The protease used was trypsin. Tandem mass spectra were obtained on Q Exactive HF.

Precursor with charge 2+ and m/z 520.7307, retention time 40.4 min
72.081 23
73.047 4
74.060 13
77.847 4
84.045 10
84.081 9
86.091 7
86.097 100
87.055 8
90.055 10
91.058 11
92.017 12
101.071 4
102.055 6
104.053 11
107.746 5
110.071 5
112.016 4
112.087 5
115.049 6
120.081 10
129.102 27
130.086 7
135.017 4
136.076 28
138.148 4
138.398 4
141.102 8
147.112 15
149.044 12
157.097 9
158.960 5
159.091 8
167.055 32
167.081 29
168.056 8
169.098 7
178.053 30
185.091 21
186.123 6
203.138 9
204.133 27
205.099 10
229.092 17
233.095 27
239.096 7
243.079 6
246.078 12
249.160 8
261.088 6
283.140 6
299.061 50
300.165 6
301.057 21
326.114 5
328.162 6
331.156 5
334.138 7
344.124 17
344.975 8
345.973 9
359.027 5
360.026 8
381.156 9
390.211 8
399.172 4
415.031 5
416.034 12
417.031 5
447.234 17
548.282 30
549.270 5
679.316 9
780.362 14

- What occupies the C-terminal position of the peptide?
  Lysine (K)

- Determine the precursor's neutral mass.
  1039.447 Da, found by subtracting 1.00728 from the m/z and multiplying the difference by 2.

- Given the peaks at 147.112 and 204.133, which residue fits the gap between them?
  The peaks are 57.021 apart, matching glycine (G) with residue mass 57.021.

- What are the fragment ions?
  * 147.112 = y1+ +K
* 204.133 = y2+ +G
* 390.211 = y3+ +W
* 447.234 = y4+ +G
* 548.282 = y5+ +T
* 679.316 = y6+ +M
* 780.362 = y7+ +T
* 261.088 = b2+ +EM
* 129.102 = y1-H2O+
* 130.086 = y1-NH3+
* 186.123 = y2-H2O+
* 331.156 = y6-H2O++
* 243.079 = b2-H2O+
* 344.124 = b3-H2O+
* 102.055 = a1+
* 233.095 = a2+
* 334.138 = a3+
* 74.060 = imm(T)
* 84.045 = imm(E-H2O)
* 84.081 = imm(K-NH3)
* 104.053 = imm(M)
* 159.091 = imm(W)

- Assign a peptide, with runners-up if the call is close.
  EMTMTGWGK
Assignment confidence: firm
Also possible: -

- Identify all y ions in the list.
  y1, y2, y3, y4, y5, y6 and y7.

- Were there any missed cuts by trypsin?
  Missed sites: 0.